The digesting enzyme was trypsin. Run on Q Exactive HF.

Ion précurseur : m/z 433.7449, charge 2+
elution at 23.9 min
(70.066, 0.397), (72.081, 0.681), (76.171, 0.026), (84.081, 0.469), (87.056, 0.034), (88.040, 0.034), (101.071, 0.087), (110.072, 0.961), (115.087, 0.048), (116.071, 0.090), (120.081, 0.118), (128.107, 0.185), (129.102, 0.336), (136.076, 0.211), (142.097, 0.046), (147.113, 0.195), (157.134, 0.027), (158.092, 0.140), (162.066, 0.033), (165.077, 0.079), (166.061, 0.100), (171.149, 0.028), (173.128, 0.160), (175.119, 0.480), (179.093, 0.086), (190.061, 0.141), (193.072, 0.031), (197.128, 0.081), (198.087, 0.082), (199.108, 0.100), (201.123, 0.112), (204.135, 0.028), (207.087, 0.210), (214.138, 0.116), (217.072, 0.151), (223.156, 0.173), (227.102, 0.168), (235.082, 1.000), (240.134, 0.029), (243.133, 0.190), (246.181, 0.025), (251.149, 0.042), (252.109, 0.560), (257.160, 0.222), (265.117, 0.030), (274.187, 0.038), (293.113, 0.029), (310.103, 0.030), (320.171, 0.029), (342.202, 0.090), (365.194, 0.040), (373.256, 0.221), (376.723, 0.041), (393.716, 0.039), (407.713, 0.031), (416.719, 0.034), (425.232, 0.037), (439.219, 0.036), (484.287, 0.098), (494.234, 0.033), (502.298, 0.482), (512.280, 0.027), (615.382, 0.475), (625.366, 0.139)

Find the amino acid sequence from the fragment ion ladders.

The precursor sits at m/z 433.7449 with charge 2+, so the neutral mass is 865.475 Da.

y series (read from the C-terminus; start 19.018, water plus a proton):
y1 175.119: +156.101 = R
y2 274.187: +99.068 = V
y3 373.256: +99.069 = V
y4 502.298: +129.042 = E
y5 615.382: +113.084 = L/I
Difference between MH+ and the last y ion: 251.10 = possibly H + N

b series, read from the N-terminus, starting from a proton (1.007):
b2 252.109: +251.102 = possibly H + N
b3 365.194: +113.085 = L/I
b4 494.234: +129.040 = E
Last b ion to whole peptide (MH+, less water): 354.24 = a gap, not read here

So far the sequence reads [251.102 Da]LEVVR, with masses in place of the unread parts. Each L may be isoleucine.

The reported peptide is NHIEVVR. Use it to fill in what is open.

251.102: NH, 251.102 by calculation
Its calculated mass is 865.477 Da, and the precursor gives 865.475.

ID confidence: very high
Fragment ions:
b2-17 235.082
immonium H 110.072
immonium V 72.081
b2 252.109
y4 502.298
y1 175.119
y5 615.382
y2-17 257.160
y3 373.256
internal-IE 243.133
internal-HI-28 223.156
y1-17 158.092
y4-18 484.287
internal-IEV 342.202
internal-HI 251.149
y6^2+ 376.723
b3 365.194
y2 274.187
precursor-17^2+ 425.232
a1 87.056
b4 494.234